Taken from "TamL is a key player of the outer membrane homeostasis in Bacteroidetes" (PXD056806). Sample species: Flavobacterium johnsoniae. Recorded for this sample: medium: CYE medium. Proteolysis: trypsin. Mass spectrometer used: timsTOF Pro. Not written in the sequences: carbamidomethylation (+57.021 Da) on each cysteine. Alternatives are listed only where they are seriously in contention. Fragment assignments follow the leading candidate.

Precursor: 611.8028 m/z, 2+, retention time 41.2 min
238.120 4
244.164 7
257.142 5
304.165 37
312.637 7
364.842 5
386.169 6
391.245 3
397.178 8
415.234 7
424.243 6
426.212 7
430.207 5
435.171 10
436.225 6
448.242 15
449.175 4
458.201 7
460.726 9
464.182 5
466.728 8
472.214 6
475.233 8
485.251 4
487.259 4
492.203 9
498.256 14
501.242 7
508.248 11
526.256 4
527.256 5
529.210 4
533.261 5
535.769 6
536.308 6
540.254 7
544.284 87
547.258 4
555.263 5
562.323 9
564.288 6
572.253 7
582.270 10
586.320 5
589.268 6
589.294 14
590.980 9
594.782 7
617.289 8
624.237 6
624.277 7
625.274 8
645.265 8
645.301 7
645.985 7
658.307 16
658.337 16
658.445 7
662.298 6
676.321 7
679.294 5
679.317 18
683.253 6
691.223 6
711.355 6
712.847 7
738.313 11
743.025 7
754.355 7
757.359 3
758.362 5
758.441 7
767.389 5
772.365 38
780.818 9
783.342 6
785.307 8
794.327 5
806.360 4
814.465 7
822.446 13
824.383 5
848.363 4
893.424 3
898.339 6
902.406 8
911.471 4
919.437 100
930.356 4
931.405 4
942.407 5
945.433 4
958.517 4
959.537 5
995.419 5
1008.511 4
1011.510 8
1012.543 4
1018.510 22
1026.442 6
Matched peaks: 919.437 -> y8, 544.284 -> y5, 772.365 -> y7, 304.165 -> b3, 1018.510 -> y9, 679.317 -> b6, 658.337 -> y6, 475.233 -> VFNN internal, 902.406 -> y8-NH3, 501.242 -> y9-NH3^2, 754.355 -> y7-H2O, 662.298 -> b6-NH3, 527.256 -> y5-NH3, 430.207 -> y4-NH3, 758.362 -> b7-H2O, 547.258 -> b5-H2O
Peptide matches:
  GFVFNNPNASR (almost certain)
Monoisotopic mass: 1221.5891 Da | Bonds covered: 5 of 10 | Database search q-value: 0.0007